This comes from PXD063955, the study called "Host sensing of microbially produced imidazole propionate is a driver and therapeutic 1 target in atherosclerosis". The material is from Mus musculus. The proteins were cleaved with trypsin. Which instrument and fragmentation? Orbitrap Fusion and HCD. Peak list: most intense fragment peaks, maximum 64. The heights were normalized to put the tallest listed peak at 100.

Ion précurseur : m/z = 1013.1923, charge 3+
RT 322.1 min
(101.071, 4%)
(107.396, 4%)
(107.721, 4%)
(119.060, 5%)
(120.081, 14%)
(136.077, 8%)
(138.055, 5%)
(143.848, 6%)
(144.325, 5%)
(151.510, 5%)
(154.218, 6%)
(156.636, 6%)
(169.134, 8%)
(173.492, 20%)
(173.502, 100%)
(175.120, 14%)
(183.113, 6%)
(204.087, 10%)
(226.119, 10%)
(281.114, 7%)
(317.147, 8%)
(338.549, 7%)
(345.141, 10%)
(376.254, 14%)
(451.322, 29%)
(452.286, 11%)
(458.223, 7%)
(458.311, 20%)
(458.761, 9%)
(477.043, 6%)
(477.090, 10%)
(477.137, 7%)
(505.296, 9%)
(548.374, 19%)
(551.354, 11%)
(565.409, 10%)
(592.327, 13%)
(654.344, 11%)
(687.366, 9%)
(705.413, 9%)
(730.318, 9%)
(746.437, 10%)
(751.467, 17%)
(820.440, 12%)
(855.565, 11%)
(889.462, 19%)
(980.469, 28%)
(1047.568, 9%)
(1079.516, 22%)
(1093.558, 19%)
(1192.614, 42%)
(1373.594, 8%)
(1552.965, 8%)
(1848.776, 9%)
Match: (tmtpro)-AESIDC(cam)IVPVTENLLC(cam)TGSTDGIIR - 0.90
PTMs: a TMTpro tag on the N-terminus, carbamidomethylation on C6 and carbamidomethylation on C16
Theoretical neutral mass: 3036.5432 Da
Mass error: +3.9 ppm
Share of listed intensity explained: 33%
Bonds covered: 11 of 24
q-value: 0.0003
Source protein: WD repeat-containing protein 55 (Wdr55, Q9CX97)
Position in protein: 254-278
Species: Mus musculus
Residues whose order the peaks leave open: P9-L15, C16-D21, G22-I24
Labelled peaks:
175.12  y1
458.31  y4
1079.52  y10
376.25  b1
505.30  b2
592.33  b3
705.41  b4
820.44  b5
980.47  b6
1093.56  b7
1192.61  b8
345.14  int. TEN
458.22  int. TENL
654.34  int. PVTENL